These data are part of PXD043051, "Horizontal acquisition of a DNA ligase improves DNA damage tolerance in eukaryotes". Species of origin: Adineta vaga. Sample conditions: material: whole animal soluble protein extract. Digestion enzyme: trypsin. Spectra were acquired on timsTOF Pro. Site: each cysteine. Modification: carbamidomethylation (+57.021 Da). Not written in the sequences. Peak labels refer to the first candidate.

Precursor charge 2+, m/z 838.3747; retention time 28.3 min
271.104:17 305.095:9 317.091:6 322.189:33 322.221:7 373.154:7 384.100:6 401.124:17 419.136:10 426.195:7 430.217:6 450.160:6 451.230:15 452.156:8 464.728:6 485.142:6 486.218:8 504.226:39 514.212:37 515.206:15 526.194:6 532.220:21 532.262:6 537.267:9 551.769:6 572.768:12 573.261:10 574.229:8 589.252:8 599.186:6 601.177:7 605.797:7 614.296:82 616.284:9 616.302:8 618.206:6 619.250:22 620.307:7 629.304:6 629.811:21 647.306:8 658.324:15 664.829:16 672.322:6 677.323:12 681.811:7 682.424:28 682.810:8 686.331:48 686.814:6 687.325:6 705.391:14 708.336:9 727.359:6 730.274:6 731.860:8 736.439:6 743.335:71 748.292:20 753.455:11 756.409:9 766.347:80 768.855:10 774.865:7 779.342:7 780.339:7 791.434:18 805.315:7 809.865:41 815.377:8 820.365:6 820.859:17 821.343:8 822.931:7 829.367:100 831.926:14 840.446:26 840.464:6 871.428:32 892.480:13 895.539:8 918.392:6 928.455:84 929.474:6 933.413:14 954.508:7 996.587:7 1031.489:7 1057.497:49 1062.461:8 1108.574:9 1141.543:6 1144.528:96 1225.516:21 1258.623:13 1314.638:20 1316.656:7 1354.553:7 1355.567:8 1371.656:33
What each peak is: 322.189 y2+ +FR, 451.230 y3+ +E, 614.296 y4+ +Y, 743.335 y5+ +E, 871.428 y6+ +K, 928.455 y7+ +G, 464.728 y7++, 1057.497 y8+ +E, 1144.528 y9+ +S, 572.768 y9++, 629.304 y10++ +L, 1314.638 y11+ +G, 1371.656 y12+ +G, 686.331 y12++, 766.347 y13++ +C, 809.865 y14++ +S, 305.095 b3+ +GSC, 419.136 b5+ +GG, 532.220 b6+ +L, 619.250 b7+ +S, 748.292 b8+ +E, 805.315 b9+ +G, 933.413 b10+ +K, 1062.461 b11+ +E, 1225.516 b12+ +Y, 1354.553 b13+ +E, 620.307 y10-H2O++, 677.323 y12-H2O++, 401.124 b5-H2O+, 514.212 b6-H2O+, 730.274 b8-H2O+, 504.226 a6+, 829.367 prec-H2O++, 1355.567 b13+ M+1
Matches:
1. GSCGGLSEGKEYEFR [0.99]
PTMs: only the fixed ones
Error: +2.4 ppm
Cleavages seen: 13 of 14
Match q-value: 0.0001
Order taken from the database: F14-R15